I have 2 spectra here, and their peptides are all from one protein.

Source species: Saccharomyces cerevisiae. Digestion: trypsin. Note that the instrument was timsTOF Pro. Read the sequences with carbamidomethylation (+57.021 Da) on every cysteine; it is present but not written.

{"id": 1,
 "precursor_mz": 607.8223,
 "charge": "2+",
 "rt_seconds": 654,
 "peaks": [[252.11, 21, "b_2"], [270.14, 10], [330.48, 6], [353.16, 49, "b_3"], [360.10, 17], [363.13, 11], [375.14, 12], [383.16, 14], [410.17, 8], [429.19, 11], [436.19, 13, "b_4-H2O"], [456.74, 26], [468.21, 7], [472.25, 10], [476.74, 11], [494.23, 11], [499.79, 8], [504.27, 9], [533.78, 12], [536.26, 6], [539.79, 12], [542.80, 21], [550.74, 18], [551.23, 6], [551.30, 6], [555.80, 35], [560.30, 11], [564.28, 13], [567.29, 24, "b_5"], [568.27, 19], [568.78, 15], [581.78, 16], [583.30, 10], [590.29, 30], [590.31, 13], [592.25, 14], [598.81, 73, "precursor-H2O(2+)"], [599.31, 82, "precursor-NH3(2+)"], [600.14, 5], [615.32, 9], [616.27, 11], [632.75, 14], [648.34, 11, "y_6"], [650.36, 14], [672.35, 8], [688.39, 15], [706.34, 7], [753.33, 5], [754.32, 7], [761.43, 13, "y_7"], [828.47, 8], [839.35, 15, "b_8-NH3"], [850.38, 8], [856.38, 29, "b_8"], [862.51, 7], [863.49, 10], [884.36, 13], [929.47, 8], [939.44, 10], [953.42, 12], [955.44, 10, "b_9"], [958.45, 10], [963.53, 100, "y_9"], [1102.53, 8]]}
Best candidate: NHTTLSSDVLK, 0.99

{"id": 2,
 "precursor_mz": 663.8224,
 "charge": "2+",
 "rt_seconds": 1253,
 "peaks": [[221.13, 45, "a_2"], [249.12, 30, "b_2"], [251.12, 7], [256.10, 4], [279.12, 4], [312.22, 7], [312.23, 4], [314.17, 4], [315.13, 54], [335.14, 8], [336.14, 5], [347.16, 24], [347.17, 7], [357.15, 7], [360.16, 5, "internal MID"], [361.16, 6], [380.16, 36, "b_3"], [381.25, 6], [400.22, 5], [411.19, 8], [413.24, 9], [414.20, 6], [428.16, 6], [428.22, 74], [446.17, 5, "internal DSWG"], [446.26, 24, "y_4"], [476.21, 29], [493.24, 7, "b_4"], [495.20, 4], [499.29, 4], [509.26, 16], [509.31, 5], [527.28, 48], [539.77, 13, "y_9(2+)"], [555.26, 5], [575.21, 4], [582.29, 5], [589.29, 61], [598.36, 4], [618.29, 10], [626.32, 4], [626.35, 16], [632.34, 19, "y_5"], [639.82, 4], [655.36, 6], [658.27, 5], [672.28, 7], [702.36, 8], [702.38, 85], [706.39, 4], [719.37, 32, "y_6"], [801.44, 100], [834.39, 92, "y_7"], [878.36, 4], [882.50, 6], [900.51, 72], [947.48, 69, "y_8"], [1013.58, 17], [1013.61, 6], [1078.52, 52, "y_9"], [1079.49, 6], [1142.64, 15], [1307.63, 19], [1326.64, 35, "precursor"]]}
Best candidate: TFMIDSWGIEK, 0.99
Probably mixed in: NAELVVLLEDGR [z=2] - b_3 315.13, b_4 428.22, y_4 476.21, b_5 527.28, y_5 589.29, b_6 626.35, y_6 702.38, y_7 801.44, y_8 900.51, y_10 1142.64

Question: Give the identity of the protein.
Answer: Vacuolar protein sorting-associated protein 33 (VPS33, P20795).

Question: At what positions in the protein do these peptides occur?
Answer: NHTTLSSDVLK (383-393), TFMIDSWGIEK (465-475).

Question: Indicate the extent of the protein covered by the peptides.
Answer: The sequence coverage is 22 of 691 residues, equal to 3%.